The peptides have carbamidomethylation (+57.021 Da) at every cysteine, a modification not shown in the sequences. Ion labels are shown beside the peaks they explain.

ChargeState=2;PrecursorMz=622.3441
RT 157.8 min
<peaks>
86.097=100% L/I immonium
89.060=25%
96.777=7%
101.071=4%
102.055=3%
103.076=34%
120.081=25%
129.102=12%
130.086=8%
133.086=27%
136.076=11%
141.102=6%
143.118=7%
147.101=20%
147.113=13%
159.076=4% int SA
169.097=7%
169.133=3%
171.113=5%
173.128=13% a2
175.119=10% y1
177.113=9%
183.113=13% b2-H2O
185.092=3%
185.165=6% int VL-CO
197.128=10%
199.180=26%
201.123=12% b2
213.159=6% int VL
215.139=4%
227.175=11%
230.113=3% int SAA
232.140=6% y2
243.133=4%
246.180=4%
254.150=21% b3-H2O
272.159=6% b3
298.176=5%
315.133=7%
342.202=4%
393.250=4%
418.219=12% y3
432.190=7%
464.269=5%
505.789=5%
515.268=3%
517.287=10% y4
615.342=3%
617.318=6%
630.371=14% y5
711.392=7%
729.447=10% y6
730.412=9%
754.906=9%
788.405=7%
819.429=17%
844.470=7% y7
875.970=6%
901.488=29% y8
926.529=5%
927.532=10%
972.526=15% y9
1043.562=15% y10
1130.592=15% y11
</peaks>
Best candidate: ISAAGDVLVWGR (near certain)
Monoisotopic mass: 1242.6721 Da
Mass error: +1.3 ppm
Bonds covered: 11 of 11
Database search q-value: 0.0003

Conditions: Recorded for this sample: organism: Synechococcus; treatment: cyanophage infection. The proteins were cleaved with trypsin. Instrument: Q Exactive; fragmentation: HCD.